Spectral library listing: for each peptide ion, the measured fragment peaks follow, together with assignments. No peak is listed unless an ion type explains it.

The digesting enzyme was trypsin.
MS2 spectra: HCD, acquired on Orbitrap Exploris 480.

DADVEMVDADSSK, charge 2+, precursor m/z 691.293
1. 129.101	9 (y1-H2O)
2. 159.074	32 (a2)
3. 187.070	43 (b2)
4. 234.143	9 (y2)
5. 284.086	8 (b3-H2O)
6. 302.094	100 (b3)
7. 321.172	20 (y3)
8. 344.139	9 (internal DVE)
9. 401.162	12 (b4)
10. 507.232	23 (y5)
11. 530.204	9 (b5)
12. 622.255	27 (y6)
13. 661.239	10 (b6)
14. 721.324	23 (y7)
15. 852.360	31 (y8)
16. 981.403	54 (y9)
Match confidence: very strong, 99%

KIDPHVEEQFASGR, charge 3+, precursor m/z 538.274
1. 120.079	44 (Imm-F)
2. 175.117	48 (y1)
3. 319.168	37 (y3)
4. 334.181	41 (internal PHV)
5. 357.209	56 (b3)
6. 390.205	79 (y4)
7. 463.224	36 (internal IDPH)
8. 580.268	35 (y10++)
9. 591.312	59 (b5)
10. 628.799	61 (y11++)
11. 665.326	42 (y6)
12. 794.366	68 (y7)
13. 923.417	100 (y8)
14. 1022.477	91 (y9)
Match confidence: very strong, 99%

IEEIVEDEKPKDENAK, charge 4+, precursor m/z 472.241
1. 129.100	94 (y1-H2O)
2. 130.085	14 (y1-NH3)
3. 147.111	26 (y1)
4. 215.136	100 (a2)
5. 218.147	15 (y2)
6. 243.130	42 (b2)
7. 372.171	38 (b3)
8. 465.250	16 (y8++)
9. 529.771	23 (y9++)
10. 576.254	14 (y5)
11. 587.282	53 (y10++)
12. 642.796	33 (y11-H2O++)
13. 651.804	69 (y11++)
14. 701.340	70 (y12++)
15. 757.875	13 (y13++)
16. 801.396	86 (y7)
Match confidence: very strong, 99%